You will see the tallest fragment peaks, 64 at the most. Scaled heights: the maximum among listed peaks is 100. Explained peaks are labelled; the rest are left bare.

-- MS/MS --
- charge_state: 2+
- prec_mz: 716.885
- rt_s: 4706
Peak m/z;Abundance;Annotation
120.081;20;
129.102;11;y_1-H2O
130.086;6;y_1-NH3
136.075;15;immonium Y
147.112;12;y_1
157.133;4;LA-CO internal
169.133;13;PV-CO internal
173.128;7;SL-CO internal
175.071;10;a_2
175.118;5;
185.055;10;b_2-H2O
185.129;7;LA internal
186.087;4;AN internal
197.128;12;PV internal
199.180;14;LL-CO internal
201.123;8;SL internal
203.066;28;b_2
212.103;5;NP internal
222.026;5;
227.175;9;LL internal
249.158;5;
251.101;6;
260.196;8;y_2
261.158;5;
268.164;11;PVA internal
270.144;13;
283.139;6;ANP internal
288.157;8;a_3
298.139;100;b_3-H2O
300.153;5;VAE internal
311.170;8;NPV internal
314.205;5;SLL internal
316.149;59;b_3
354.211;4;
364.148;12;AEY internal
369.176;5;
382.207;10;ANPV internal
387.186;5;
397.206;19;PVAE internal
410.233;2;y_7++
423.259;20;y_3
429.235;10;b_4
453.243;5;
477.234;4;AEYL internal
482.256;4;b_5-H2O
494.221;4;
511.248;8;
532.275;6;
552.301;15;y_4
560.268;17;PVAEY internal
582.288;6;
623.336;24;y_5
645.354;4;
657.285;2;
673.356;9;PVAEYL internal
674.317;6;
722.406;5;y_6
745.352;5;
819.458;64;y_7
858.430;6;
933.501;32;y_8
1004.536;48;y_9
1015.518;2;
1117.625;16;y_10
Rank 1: DSLLANPVAEYLK, almost certain
Mods: none
Elemental formula: C65H105N15O21
Calculated monoisotopic mass: 1431.7609 Da
Matched intensity: 84%
Bonds covered: 11 of 12
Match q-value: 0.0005
Source protein: Adenylyl cyclase-associated protein 1 (Cap1, P40124)
Protein positions: 47-59
Neutral mass: 1431.755 Da
Order not shown by the fragments: D1-S2

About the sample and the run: Sample origin: Mus musculus. Recorded for this sample: material: male germ cells; fraction: fraction 5. The protease used was trypsin. Peptides were fragmented with HCD and the spectra were recorded on Q Exactive HF.